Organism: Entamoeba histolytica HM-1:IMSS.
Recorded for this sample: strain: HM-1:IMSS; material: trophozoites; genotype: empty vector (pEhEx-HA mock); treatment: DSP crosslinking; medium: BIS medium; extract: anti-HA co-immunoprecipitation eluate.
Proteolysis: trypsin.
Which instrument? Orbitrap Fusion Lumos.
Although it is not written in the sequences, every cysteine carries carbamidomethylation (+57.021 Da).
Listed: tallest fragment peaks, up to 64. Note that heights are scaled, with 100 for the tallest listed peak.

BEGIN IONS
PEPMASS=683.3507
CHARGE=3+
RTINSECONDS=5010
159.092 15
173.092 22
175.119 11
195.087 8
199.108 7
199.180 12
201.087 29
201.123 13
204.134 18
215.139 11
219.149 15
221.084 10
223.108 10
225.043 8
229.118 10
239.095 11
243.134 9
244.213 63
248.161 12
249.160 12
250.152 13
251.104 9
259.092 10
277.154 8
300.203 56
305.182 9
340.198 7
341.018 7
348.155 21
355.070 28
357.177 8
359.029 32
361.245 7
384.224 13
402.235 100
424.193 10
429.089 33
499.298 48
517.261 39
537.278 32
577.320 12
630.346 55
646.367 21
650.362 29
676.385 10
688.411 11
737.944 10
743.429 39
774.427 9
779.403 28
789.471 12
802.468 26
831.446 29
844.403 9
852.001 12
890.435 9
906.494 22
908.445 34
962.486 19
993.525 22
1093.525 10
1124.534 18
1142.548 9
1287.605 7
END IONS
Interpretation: GHTQLIEEFSYLIDPTGK
Conf.: 0.99
Chemical formula: C93H142N22O30 | Error: +2.0 ppm | Share of listed intensity explained: 40% | Bond coverage: 14 of 17 | From protein: Ras GTPase-activating protein, putative (EHI_010720, C4LYV9) | Position in protein: 314-331 | Protein's organism: Entamoeba histolytica
Explained peaks: 204.134 y2, 305.182 y3, 402.235 y4, 517.261 y5, 630.346 y6, 743.429 y7, 906.494 y8, 993.525 y9, 195.087 b2, 424.193 b4, 537.278 b5, 650.362 b6, 779.403 b7, 908.445 b8, 1142.548 b10, 384.224 y4-H2O, 890.435 b8-H2O, 1124.534 b10-H2O, 1287.605 b11-H2O
Another precursor seems to contribute: SGTLEINELMMGQFPGGIR, charge 3, m/z 684.01; its peaks: 175.119 y1, 499.298 y5, 646.367 y6, 774.427 y7, 831.446 y8, 844.403 b8, 962.486 y9, 1093.525 y10